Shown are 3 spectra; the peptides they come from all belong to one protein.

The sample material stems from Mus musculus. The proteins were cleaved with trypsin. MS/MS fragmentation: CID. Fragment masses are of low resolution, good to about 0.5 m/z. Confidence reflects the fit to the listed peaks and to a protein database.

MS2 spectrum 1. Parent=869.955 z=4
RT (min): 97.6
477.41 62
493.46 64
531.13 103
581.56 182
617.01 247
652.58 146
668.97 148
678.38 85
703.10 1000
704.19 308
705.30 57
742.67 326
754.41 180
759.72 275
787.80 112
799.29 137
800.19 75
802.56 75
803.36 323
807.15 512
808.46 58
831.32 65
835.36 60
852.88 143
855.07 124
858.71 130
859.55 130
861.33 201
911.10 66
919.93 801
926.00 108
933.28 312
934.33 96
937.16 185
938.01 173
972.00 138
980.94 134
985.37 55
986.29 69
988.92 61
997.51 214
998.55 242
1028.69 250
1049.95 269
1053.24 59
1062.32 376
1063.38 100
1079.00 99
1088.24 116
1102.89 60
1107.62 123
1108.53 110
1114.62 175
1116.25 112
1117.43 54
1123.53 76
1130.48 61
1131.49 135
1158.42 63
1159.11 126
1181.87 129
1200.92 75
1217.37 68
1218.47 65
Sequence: (tmt)-TPTGNVWMTHEEMESLTAATK(tmt)PETK(tmt) (very high)
Annotation:
477.41 62 (y2)
493.46 64 (unknown)
531.13 103 (y5(2+))
581.56 182 (y6(2+))
617.01 247 (unknown)
652.58 146 (y8(2+))
668.97 148 (unknown)
678.38 85 (unknown)
703.10 1000 (y9(2+) or y4)
704.19 308 (unknown)
705.30 57 (unknown)
742.67 326 (b11(2+))
754.41 180 (y16(3+))
759.72 275 (y10(2+))
787.80 112 (unknown)
799.29 137 (b6)
800.19 75 (b6 M+1)
802.56 75 (unknown)
803.36 323 (y11(2+))
807.15 512 (b12(2+))
808.46 58 (unknown)
831.32 65 (unknown)
835.36 60 (unknown)
852.88 143 (unknown)
855.07 124 (unknown)
858.71 130 (unknown)
859.55 130 (unknown)
861.33 201 (unknown)
911.10 66 (unknown)
919.93 801 (unknown)
926.00 108 (unknown)
933.28 312 (y13(2+))
934.33 96 (unknown)
937.16 185 (b14(2+))
938.01 173 (unknown)
972.00 138 (unknown)
980.94 134 (b15(2+))
985.37 55 (b7)
986.29 69 (unknown)
988.92 61 (unknown)
997.51 214 (y14(2+))
998.55 242 (unknown)
1028.69 250 (unknown)
1049.95 269 (unknown)
1053.24 59 (y15-18(2+))
1062.32 376 (y15(2+))
1063.38 100 (unknown)
1079.00 99 (unknown)
1088.24 116 (unknown)
1102.89 60 (unknown)
1107.62 123 (unknown)
1108.53 110 (unknown)
1114.62 175 (unknown)
1116.25 112 (unknown)
1117.43 54 (unknown)
1123.53 76 (unknown)
1130.48 61 (y16(2+))
1131.49 135 (unknown)
1158.42 63 (b19(2+))
1159.11 126 (unknown)
1181.87 129 (unknown)
1200.92 75 (unknown)
1217.37 68 (unknown)
1218.47 65 (unknown)

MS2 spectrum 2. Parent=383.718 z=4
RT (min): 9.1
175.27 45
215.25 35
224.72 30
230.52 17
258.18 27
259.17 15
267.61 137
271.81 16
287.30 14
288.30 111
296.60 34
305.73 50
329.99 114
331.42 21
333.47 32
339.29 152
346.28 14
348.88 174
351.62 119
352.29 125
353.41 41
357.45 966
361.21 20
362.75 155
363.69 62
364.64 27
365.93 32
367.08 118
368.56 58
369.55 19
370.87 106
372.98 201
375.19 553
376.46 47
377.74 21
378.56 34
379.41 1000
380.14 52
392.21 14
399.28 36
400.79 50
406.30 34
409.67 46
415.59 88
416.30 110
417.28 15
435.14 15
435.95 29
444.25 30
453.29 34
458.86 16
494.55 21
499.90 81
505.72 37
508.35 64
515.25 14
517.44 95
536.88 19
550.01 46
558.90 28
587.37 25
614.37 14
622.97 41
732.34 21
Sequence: (tmt)-RREESQTQIR (very high)
Annotation:
175.27 45 (y1)
215.25 35 (unknown)
224.72 30 (unknown)
230.52 17 (unknown)
258.18 27 (unknown)
259.17 15 (unknown)
267.61 137 (unknown)
271.81 16 (unknown)
287.30 14 (unknown)
288.30 111 (y2)
296.60 34 (unknown)
305.73 50 (unknown)
329.99 114 (unknown)
331.42 21 (unknown)
333.47 32 (unknown)
339.29 152 (b6(3+))
346.28 14 (unknown)
348.88 174 (unknown)
351.62 119 (unknown)
352.29 125 (unknown)
353.41 41 (unknown)
357.45 966 (unknown)
361.21 20 (unknown)
362.75 155 (unknown)
363.69 62 (unknown)
364.64 27 (unknown)
365.93 32 (unknown)
367.08 118 (y6(2+))
368.56 58 (unknown)
369.55 19 (unknown)
370.87 106 (unknown)
372.98 201 (b7(3+))
375.19 553 (unknown)
376.46 47 (unknown)
377.74 21 (unknown)
378.56 34 (unknown)
379.41 1000 (p-18(4+))
380.14 52 (unknown)
392.21 14 (unknown)
399.28 36 (unknown)
400.79 50 (unknown)
406.30 34 (unknown)
409.67 46 (unknown)
415.59 88 (unknown)
416.30 110 (y3)
417.28 15 (y3 M+1)
435.14 15 (unknown)
435.95 29 (unknown)
444.25 30 (unknown)
453.29 34 (unknown)
458.86 16 (unknown)
494.55 21 (unknown)
499.90 81 (unknown)
505.72 37 (unknown)
508.35 64 (b6(2+))
515.25 14 (unknown)
517.44 95 (y4)
536.88 19 (unknown)
550.01 46 (unknown)
558.90 28 (b7(2+))
587.37 25 (unknown)
614.37 14 (unknown)
622.97 41 (b8(2+))
732.34 21 (y6)

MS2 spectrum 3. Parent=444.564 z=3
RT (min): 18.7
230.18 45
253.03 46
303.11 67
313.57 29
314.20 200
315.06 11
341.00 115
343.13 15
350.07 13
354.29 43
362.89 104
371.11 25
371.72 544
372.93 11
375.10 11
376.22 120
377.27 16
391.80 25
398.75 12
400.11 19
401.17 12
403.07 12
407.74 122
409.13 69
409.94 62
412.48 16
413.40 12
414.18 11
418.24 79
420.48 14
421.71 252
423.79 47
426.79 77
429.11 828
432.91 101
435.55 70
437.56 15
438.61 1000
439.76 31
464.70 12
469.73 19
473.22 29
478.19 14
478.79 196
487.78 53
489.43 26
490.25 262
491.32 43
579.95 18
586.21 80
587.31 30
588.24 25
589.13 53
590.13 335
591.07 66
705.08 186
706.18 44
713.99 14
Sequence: (tmt)-MNDDHNK(tmt) (very high)
Annotation:
230.18 45 (unknown)
253.03 46 (unknown)
303.11 67 (unknown)
313.57 29 (unknown)
314.20 200 (y3(2+))
315.06 11 (unknown)
341.00 115 (unknown)
343.13 15 (unknown)
350.07 13 (unknown)
354.29 43 (unknown)
362.89 104 (y4-18(2+))
371.11 25 (unknown)
371.72 544 (y4(2+))
372.93 11 (unknown)
375.10 11 (unknown)
376.22 120 (y1)
377.27 16 (y1 M+1)
391.80 25 (unknown)
398.75 12 (unknown)
400.11 19 (unknown)
401.17 12 (unknown)
403.07 12 (unknown)
407.74 122 (unknown)
409.13 69 (unknown)
409.94 62 (unknown)
412.48 16 (unknown)
413.40 12 (unknown)
414.18 11 (unknown)
418.24 79 (unknown)
420.48 14 (unknown)
421.71 252 (b5(2+))
423.79 47 (unknown)
426.79 77 (unknown)
429.11 828 (y5(2+))
432.91 101 (unknown)
435.55 70 (unknown)
437.56 15 (unknown)
438.61 1000 (p-18(3+))
439.76 31 (unknown)
464.70 12 (unknown)
469.73 19 (unknown)
473.22 29 (y2-17)
478.19 14 (unknown)
478.79 196 (b6(2+))
487.78 53 (unknown)
489.43 26 (unknown)
490.25 262 (y2)
491.32 43 (y2 M+1)
579.95 18 (unknown)
586.21 80 (unknown)
587.31 30 (unknown)
588.24 25 (unknown)
589.13 53 (unknown)
590.13 335 (b3)
591.07 66 (b3 M+1)
705.08 186 (b4)
706.18 44 (b4 M+1)
713.99 14 (unknown)

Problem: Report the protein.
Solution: Liprin-alpha-3 (Ppfia3, P60469).

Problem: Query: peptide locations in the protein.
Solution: MNDDHNK (422-428), TPTGNVWMTHEEMESLTAATKPETK (915-939), RREESQTQIR (1027-1036).

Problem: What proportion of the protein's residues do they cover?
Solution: 42 of 1194 residues, which is 4%.